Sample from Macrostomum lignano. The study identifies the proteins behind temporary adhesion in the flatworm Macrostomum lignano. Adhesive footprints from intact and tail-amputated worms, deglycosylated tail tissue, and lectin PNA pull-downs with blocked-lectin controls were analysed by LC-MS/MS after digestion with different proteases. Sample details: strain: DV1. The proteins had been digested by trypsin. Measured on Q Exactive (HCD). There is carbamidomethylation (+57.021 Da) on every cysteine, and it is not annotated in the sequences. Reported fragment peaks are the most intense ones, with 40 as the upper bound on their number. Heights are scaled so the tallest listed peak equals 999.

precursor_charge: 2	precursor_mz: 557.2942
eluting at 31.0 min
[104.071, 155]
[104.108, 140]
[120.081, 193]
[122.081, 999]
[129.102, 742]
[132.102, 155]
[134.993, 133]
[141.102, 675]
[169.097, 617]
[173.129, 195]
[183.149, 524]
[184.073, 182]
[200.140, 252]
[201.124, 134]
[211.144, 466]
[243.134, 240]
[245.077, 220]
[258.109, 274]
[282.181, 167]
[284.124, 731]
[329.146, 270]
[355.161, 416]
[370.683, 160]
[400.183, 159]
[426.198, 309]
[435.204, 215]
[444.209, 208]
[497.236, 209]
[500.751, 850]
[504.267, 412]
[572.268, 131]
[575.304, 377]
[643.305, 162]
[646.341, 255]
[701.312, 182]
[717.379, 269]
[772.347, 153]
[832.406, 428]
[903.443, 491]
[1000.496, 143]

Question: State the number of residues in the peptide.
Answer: 11 residues in total.

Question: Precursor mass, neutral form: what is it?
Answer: Multiplying (m/z − 1.00728) by 2 gives a neutral mass of 1112.574 Da.

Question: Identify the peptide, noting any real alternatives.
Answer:
  LPADAAAKDEL (prob. 99%)

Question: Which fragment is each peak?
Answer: y1 +L at 132.102, y4 +KDE at 504.267, y5 +A at 575.304, y6 +A at 646.341, y7 +A at 717.379, y8 +D at 832.406, y9 +A at 903.443, y10 +P at 1000.496, y10^2 at 500.751, b2 +LP at 211.144, b3 +A at 282.181, y2-H2O at 243.134, a2 at 183.149, int(ADA) at 258.109, int(PAD) at 284.124, int(ADAA) at 329.146, int(PADA) at 355.161, int(PADAA) at 426.198, int(AKDE) at 444.209, int(PADAAA) at 497.236

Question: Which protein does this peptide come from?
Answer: Thioredoxin domain-containing protein (A0A1I8J861), residues 417 to 427; the same sequence is also encoded elsewhere (other genes: 2).

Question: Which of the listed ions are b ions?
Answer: b2 and b3.